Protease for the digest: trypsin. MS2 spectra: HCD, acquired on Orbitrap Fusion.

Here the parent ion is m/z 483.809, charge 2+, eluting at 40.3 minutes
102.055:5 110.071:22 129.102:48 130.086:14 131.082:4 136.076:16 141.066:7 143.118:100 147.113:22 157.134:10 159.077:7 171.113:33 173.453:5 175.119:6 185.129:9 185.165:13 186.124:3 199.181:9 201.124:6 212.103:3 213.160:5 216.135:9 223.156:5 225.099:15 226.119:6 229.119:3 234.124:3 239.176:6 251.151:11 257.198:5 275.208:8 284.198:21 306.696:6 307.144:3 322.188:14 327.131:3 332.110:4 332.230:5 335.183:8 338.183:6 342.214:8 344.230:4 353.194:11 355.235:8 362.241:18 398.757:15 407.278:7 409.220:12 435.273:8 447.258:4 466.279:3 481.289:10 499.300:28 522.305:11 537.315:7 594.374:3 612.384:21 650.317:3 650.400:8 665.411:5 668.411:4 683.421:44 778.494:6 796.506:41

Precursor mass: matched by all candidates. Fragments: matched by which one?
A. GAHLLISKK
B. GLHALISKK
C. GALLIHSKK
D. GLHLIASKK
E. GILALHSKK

E, i.e. GILALHSKK.

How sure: very strong, 99%
Labelled peaks: Imm-H 110.071, y1-H2O 129.102, y1-NH3 130.086, a2 143.118, y1 147.113, int. LA-CO 157.134, b2 171.113, int. LA 185.129, int. SK 216.135, int. LH-CO 223.156, int. HS 225.099, int. LH 251.151, y2-H2O 257.198, y2 275.208, b3 284.198, y5^2 306.696, int. ALH 322.188, int. HSK-H2O 335.183, int. LHS 338.183, y6^2 342.214, y3-H2O 344.230, int. HSK 353.194, b4 355.235, y3 362.241, y7^2 398.757, int. ALHS 409.220, int. LALH 435.273, int. LHSK 466.279, y4-H2O 481.289, y4 499.300, y5-H2O 594.374, y5 612.384, y6-H2O 665.411, y6 683.421, y7-H2O 778.494, y7 796.506